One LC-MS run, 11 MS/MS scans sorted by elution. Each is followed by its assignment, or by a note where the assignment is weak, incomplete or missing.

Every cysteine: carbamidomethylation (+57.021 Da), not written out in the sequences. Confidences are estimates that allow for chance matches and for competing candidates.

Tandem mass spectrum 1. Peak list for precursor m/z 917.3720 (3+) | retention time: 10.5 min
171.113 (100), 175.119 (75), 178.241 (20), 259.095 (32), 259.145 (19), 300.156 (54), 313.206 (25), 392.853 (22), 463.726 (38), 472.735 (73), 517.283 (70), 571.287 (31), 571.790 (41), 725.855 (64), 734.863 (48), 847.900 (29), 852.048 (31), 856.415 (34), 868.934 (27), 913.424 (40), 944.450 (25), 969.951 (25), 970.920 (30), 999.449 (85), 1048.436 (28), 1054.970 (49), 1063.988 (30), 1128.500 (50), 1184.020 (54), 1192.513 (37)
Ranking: {"AVEEQGDDQDS(+79.97)EKS(+79.97)KPAGSDGERR": 0.80, "AVEEQGDDQDS(+79.97)EKSKPAGS(+79.97)DGERR": 0.05}
Positional isomers that this scan does not fully resolve.
Fragment ions, taking the likeliest candidate: 171.113 b2, 175.119 y1, 259.145 y4^2, 300.156 b3, 463.726 y9-18^2, 472.735 y9^2, 517.283 y4, 571.287 y11-98^2, 571.790 y11-98^2 isotope, 944.450 y9, 1048.436 y19-98^2

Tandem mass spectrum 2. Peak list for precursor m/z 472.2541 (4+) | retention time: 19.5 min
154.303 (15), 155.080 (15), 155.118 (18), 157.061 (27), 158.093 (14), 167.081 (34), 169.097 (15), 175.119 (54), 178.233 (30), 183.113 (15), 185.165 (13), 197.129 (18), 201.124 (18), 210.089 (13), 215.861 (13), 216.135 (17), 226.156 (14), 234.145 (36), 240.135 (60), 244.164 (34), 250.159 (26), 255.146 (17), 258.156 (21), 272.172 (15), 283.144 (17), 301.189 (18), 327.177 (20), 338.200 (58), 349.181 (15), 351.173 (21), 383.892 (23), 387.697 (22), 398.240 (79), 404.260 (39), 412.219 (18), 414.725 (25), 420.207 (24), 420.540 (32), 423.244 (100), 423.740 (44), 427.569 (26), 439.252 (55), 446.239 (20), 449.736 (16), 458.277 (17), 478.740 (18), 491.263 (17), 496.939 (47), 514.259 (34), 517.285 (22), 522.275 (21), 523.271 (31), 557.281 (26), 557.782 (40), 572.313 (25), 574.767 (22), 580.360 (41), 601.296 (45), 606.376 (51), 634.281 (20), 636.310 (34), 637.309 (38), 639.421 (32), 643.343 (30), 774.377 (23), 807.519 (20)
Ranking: {"RTS(+79.97)PSKPSSAPALKPGPK": 0.75, "RTSPS(+79.97)KPSSAPALKPGPK": 0.10, "RTSPSKPS(+79.97)SAPALKPGPK": 0.05}
Positional isomers that this scan does not fully resolve.
Fragment ions, taking the likeliest candidate: 226.156 y2-18, 244.164 y2, 258.156 b2, 301.189 y3, 327.177 b3-98, 383.892 y12^3, 398.240 y4, 404.260 y8^2, 412.219 b8-98^2, 491.263 b10-98^2, 639.421 y6, 807.519 y8

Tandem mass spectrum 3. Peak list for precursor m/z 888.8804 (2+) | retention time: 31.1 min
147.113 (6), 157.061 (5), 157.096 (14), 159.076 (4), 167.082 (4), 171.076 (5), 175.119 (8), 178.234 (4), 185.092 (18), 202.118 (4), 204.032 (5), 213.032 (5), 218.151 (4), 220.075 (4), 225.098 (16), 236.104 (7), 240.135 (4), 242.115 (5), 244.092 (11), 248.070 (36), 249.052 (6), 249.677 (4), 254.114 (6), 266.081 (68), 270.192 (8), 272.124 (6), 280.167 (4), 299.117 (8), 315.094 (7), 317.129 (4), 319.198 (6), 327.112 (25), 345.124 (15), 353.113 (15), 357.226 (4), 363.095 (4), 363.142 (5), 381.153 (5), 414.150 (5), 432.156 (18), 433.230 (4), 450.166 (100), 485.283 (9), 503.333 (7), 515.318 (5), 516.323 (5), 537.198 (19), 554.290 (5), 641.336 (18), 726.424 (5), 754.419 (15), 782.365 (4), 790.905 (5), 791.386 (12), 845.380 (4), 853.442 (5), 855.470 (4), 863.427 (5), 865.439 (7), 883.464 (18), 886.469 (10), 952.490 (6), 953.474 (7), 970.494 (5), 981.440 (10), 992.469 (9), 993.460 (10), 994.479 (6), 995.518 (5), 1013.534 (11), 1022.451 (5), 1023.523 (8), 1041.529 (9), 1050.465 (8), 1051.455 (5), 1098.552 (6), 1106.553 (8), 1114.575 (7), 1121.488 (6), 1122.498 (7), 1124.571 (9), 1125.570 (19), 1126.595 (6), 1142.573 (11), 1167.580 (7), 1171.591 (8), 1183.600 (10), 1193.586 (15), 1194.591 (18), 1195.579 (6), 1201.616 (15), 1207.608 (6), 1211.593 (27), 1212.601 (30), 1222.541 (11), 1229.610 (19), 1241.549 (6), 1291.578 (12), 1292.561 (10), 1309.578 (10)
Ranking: {"RLSQSS(+79.97)LESATSPSCS": 0.50, "RLSQS(+79.97)SLESATSPSCS": 0.50}
Positional isomers that this scan does not fully resolve.
Fragment ions, taking the likeliest candidate: 157.096 internal-SP-28, 159.076 internal-SA, 167.082 internal-SP-18, 185.092 internal-SP, 248.070 y2-18, 254.114 internal-SPS-18, 266.081 y2, 270.192 b2, 272.124 internal-SPS, 327.112 internal-PSC-18, 345.124 internal-PSC, 353.113 y3, 357.226 b3, 432.156 y4-18, 450.166 y4, 485.283 b4, 537.198 y5, 641.336 b6-98, 754.419 b7-98, 883.464 b8-98, 970.494 b9-98, 981.440 b8, 1041.529 b10-98, 1050.465 b9-18, 1051.455 b9-17, 1142.573 b11-98, 1222.541 b11-18, 1229.610 b12-98, 1309.578 b12-18

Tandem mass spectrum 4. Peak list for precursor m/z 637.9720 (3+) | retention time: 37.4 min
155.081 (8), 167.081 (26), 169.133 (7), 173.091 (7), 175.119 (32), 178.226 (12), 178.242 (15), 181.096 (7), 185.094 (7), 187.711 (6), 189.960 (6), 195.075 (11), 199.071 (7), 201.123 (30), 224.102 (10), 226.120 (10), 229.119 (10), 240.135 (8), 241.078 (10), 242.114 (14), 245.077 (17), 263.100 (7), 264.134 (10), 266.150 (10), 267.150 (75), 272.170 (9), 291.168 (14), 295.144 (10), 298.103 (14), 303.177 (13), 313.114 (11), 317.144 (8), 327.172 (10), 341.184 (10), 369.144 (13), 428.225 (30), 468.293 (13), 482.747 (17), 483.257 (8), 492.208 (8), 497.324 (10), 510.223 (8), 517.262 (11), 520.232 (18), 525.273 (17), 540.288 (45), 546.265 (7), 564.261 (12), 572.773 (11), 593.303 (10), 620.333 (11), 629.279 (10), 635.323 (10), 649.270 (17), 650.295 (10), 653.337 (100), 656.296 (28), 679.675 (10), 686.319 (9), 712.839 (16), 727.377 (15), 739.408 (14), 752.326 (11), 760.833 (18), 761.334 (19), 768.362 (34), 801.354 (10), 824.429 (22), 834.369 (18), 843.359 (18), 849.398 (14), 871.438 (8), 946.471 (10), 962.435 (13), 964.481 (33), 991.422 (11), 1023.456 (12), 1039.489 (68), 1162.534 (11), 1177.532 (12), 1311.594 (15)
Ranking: {"DLSTALPSGQVCHDQQR": 0.99}
Theoretical neutral mass: 1910.8905 Da
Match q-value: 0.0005
Residues whose order the peaks leave open: D1-L2, S3-A5, P7-S8, G9-V11, C12-H13, D14-Q15
Fragment ions: 175.119 y1, 201.123 a2, 229.119 b2, 303.177 y2, 546.265 y4, 564.261 y9^2, 656.296 y11^2, 712.839 y12^2, 824.429 b9-18, 843.359 y6, 1311.594 y11

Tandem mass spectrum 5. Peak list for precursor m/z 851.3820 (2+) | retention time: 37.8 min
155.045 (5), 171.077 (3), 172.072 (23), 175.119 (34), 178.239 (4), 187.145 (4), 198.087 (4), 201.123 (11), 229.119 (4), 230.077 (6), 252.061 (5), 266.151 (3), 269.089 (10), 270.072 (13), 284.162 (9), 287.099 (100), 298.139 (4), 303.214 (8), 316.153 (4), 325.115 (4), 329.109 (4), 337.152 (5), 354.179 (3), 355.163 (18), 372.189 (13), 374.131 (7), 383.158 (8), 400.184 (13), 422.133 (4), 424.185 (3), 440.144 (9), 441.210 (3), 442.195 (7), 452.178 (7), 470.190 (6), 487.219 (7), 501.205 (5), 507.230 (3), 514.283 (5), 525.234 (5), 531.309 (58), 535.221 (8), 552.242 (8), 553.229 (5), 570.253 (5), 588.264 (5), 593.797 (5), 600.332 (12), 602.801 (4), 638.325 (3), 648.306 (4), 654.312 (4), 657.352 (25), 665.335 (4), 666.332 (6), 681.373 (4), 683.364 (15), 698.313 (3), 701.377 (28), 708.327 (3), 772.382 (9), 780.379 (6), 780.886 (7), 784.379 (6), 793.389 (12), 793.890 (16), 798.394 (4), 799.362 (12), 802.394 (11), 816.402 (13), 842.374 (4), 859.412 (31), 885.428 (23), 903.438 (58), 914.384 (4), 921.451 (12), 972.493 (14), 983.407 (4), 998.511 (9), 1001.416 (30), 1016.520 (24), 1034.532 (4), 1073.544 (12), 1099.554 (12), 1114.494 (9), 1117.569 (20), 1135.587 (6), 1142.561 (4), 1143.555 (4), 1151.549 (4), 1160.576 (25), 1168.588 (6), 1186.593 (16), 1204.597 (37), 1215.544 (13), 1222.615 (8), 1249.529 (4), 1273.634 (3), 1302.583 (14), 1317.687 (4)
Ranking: {"GNDLSTISDTS(+79.97)PMKR": 0.99}
Theoretical neutral mass: 1700.7441 Da
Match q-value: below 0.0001
Residues whose order the peaks leave open: G1-N2, P12-M13
Fragment ions: 155.045 b2-17, 172.072 b2, 175.119 y1, 201.123 internal-LS, 229.119 internal-DL, 230.077 internal-ND, 269.089 b3-18, 270.072 b3-17, 287.099 b3, 298.139 internal-DLS-18, 303.214 y2, 316.153 internal-DLS, 372.189 a4, 383.158 b4-17, 400.184 b4, 470.190 b5-17, 487.219 b5, 501.205 y8^2, 514.283 y4-17, 531.309 y4, 570.253 b6-18, 588.264 b6, 600.332 y5-98, 602.801 y11-98^2, 698.313 y5, 701.377 y6-98, 708.327 y12^2, 799.362 y6, 802.394 precursor-98^2, 816.402 y7-98, 842.374 precursor-18^2, 903.438 y8-98, 914.384 y7, 983.407 y8-18, 1001.416 y8, 1016.520 y9-98, 1114.494 y9, 1117.569 y10-98, 1204.597 y11-98, 1215.544 y10, 1302.583 y11, 1317.687 y12-98

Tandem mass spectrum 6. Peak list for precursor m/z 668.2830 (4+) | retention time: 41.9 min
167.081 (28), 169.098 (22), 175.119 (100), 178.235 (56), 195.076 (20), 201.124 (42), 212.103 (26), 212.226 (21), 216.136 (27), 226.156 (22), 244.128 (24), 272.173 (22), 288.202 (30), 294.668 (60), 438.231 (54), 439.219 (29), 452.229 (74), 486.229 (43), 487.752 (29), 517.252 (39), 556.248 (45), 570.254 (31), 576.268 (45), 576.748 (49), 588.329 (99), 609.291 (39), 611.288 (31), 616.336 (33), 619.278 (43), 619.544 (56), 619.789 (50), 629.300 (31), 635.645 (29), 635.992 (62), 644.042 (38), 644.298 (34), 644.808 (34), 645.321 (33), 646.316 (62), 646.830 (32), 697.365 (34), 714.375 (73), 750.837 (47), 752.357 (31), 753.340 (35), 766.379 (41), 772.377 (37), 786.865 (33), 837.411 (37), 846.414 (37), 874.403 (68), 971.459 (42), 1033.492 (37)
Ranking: {"DGVHFLPHASS(+79.97)SAQSPCGS(+79.97)PGMKR": 0.30, "DGVHFLPHASSS(+79.97)AQSPCGS(+79.97)PGMKR": 0.30, "DGVHFLPHAS(+79.97)SSAQSPCGS(+79.97)PGMKR": 0.20, "DGVHFLPHASSSAQS(+79.97)PCGS(+79.97)PGMKR": 0.05}
Positional isomers that this scan does not fully resolve.
Fragment ions, taking the likeliest candidate: 175.119 y1, 244.128 a3, 294.668 y5^2, 452.229 b8^2, 486.229 y9-98^2, 487.752 b9^2, 556.248 b5, 588.329 y5, 609.291 b12-98^2, 629.300 y12-98^2, 644.808 b13-98^2, 714.375 y7-98, 752.357 b15-98^2, 766.379 b7, 874.403 y8-98, 971.459 y9-98

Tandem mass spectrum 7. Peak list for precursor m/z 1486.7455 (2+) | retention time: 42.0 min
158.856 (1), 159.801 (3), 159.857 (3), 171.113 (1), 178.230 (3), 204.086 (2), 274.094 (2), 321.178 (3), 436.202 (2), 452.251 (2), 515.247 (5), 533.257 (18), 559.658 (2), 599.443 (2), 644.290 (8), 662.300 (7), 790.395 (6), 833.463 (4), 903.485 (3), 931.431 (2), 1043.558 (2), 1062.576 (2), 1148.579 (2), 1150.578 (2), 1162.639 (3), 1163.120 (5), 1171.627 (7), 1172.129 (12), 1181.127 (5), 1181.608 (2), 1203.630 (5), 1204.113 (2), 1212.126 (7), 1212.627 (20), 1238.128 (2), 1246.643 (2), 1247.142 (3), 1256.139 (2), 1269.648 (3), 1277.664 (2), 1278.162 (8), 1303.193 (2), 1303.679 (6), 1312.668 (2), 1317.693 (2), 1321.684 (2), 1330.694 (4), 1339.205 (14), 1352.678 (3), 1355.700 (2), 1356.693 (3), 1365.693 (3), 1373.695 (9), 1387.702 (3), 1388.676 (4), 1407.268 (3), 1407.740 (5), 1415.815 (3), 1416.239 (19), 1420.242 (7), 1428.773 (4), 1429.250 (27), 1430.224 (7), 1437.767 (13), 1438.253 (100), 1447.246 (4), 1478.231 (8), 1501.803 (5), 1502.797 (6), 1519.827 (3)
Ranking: {"TPALS(+79.97)PQRPLTTQQPQSGTLKEPDSSK": 0.95}
Theoretical neutral mass: 2971.4652 Da
Residues whose order the peaks leave open: T1-P2, A3-S5, P6-R8, P9-Q14, P15-Q16, S17-T19, S25-K27
Fragment ions: 171.113 a2, 321.178 y3, 436.202 y4, 452.251 b5-98, 515.247 y5-18, 533.257 y5, 644.290 y6-18, 662.300 y6, 790.395 y7, 833.463 b8-98, 903.485 y8, 931.431 b8, 1148.579 y11, 1171.627 b22-98^2, 1172.129 b22-98^2 isotope, 1203.630 y22-17^2, 1212.126 y22^2, 1246.643 y23-98^2, 1247.142 y23-98^2 isotope, 1277.664 b24-98^2, 1303.193 y24-98^2, 1373.695 y13, 1387.702 y25^2, 1437.767 precursor-98^2, 1478.231 precursor-17^2, 1501.803 b14-98, 1502.797 b14-98 isotope

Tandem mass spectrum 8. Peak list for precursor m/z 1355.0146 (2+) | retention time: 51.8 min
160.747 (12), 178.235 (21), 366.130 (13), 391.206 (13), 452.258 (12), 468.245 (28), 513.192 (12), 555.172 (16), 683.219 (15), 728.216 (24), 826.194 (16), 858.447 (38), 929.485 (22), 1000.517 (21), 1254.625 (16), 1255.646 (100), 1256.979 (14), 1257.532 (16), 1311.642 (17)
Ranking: {"(+42.01)-MDS(+79.97)DS(+79.97)GEQSEGEPGTAAGPHVFSSK": 0.60, "(+42.01)-MDSDS(+79.97)GEQS(+79.97)EGEPGTAAGPHVFSSK": 0.15, "(+42.01)-MDS(+79.97)DSGEQS(+79.97)EGEPGTAAGPHVFSSK": 0.15}
Positional isomers that this scan does not fully resolve.
Fragment ions, taking the likeliest candidate: 391.206 internal-GPHV, 468.245 y4, 826.194 b7-98, 858.447 y8, 929.485 y9, 1000.517 y10, 1255.646 y13

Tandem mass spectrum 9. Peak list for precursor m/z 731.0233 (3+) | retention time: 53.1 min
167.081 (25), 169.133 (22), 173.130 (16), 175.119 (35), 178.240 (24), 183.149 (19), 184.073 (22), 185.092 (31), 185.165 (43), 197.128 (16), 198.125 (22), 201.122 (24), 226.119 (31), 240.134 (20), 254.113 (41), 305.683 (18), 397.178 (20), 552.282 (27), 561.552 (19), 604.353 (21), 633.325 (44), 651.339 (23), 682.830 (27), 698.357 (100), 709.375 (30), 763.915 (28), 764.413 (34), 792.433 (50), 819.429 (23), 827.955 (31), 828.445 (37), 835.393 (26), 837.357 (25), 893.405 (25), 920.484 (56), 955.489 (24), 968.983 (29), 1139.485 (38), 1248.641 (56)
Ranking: {"S(+79.97)PSGGAAGPLLTPSQSLDGSRR": 0.60, "SPS(+79.97)GGAAGPLLTPSQSLDGSRR": 0.25}
Positional isomers that this scan does not fully resolve.
Fragment ions, taking the likeliest candidate: 167.081 b2-98, 175.119 y1, 226.119 internal-AGP, 254.113 b3-98, 698.357 precursor-98^3, 763.915 y14^2, 764.413 y14^2 isotope, 792.433 y15^2, 819.429 y16-17^2, 827.955 y16^2, 920.484 y19^2, 955.489 y20-17^2

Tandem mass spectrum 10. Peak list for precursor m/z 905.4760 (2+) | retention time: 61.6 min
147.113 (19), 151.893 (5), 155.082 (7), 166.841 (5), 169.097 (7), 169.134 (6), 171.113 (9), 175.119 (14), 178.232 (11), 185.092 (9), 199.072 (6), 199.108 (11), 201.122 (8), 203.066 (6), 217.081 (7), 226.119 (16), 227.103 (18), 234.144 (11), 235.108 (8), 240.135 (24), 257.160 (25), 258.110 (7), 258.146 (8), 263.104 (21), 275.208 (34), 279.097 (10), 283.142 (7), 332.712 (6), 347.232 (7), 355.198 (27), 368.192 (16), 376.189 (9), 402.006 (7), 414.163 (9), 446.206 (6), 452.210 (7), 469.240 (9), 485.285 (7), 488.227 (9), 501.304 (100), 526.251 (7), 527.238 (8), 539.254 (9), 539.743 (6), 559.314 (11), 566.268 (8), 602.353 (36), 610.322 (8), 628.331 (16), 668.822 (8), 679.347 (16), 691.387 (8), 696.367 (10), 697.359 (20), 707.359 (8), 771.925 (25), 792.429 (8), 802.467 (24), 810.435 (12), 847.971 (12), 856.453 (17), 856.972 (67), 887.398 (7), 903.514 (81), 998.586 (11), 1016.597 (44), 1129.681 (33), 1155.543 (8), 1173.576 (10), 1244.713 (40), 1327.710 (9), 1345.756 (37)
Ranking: {"GISQT(+79.97)NLITTVTPEKK": 0.80, "GIS(+79.97)QTNLITTVTPEKK": 0.20}
Positional isomers that this scan does not fully resolve.
Fragment ions, taking the likeliest candidate: 147.113 y1, 171.113 b2, 240.135 b3-18, 258.146 b3, 275.208 y2, 355.198 internal-PEK, 368.192 b4-18, 469.240 b5-98, 501.304 y4, 602.353 y5, 696.367 b7-98, 802.467 y7, 903.514 y8, 998.586 y9-18, 1016.597 y9, 1129.681 y10

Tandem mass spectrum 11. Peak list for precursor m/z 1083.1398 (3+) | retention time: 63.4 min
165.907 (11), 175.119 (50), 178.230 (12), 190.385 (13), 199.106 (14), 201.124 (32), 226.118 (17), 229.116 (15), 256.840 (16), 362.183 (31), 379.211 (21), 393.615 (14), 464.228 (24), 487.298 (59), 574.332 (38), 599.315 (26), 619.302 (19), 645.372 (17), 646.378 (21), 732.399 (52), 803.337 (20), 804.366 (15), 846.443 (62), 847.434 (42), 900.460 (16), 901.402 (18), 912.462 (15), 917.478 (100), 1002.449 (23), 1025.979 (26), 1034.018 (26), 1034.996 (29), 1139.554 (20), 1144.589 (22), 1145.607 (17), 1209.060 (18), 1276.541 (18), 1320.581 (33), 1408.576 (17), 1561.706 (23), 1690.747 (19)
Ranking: {"DIKFDDS(+79.97)DTEQIAEEGDDNLANSASPSKR": 0.60, "DIKFDDSDT(+79.97)EQIAEEGDDNLANSASPSKR": 0.30}
Positional isomers that this scan does not fully resolve.
Fragment ions, taking the likeliest candidate: 175.119 y1, 201.124 a2, 229.116 b2, 487.298 y4, 574.332 y5, 619.302 b5, 645.372 y6, 732.399 y7, 846.443 y8, 900.460 y9-17, 917.478 y9, 1144.589 y11, 1276.541 b11-98

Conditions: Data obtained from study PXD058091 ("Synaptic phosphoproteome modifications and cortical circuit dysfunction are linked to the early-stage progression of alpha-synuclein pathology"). Taxonomy: Mus musculus. Mice were injected in the cortex or striatum with mouse alpha-synuclein preformed fibrils (PFFs) or monomeric alpha-synuclein as control to model early synucleinopathy. Phosphoproteomics of sensorimotor cortex homogenates 3 months post-injection compares PFF- versus monomer-injected animals for each injection site. Sample conditions: strain: C57; material: sensorimotor cortex homogenate; treatment: monomeric alpha-synuclein (control); time: 3 months post-injection; extract: phosphopeptide enrichment (PolyMAC). The digestion used trypsin. MS/MS on Orbitrap Fusion Lumos, fragmentation by HCD.